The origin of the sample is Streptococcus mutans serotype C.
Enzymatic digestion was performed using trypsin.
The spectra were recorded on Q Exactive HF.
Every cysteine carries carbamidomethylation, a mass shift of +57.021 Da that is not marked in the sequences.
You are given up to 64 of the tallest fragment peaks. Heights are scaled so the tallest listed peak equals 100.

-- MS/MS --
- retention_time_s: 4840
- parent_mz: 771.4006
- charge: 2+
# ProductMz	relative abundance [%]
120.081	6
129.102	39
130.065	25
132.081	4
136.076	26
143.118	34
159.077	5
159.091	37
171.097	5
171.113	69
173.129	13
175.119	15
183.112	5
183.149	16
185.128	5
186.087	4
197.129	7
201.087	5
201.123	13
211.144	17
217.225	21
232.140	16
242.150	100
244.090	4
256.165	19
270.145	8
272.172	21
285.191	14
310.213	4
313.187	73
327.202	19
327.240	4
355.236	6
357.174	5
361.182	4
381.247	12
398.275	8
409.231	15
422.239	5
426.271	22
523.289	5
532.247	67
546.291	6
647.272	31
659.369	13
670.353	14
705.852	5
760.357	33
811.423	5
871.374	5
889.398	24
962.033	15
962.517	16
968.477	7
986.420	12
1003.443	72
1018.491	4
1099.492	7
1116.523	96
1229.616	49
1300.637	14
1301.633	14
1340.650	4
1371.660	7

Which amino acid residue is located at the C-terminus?
Arginine, i.e. R.

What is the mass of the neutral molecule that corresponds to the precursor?
The expression (m/z − 1.00728) × 2 evaluates to 1540.787 Da.

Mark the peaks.
  175.119 y1 +R
  232.140 y2 +G
  361.182 y3 +E
  532.247 y5 +GN
  647.272 y6 +D
  760.357 y7 +L
  889.398 y8 +E
  1003.443 y9 +N
  1116.523 y10 +L
  1229.616 y11 +I
  1300.637 y12 +A
  171.113 b2 +AV
  242.150 b3 +A
  313.187 b4 +A
  426.271 b5 +I
  986.420 y9-NH3
  1099.492 y10-NH3
  143.118 a2
  285.191 a4
  398.275 a5
  185.128 internal-AI
  244.090 internal-NE
  256.165 internal-AAI
  355.236 internal-VAAI
  357.174 internal-LNE
  1301.633 y12 isotope

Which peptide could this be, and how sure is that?
  AVAAILNELDGNEGR, almost certain, 99%

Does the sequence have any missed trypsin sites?
No.

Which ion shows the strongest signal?
Ion: b3. m/z: 242.150. Corresponds to the first 3 residues (AVA), charge 1+.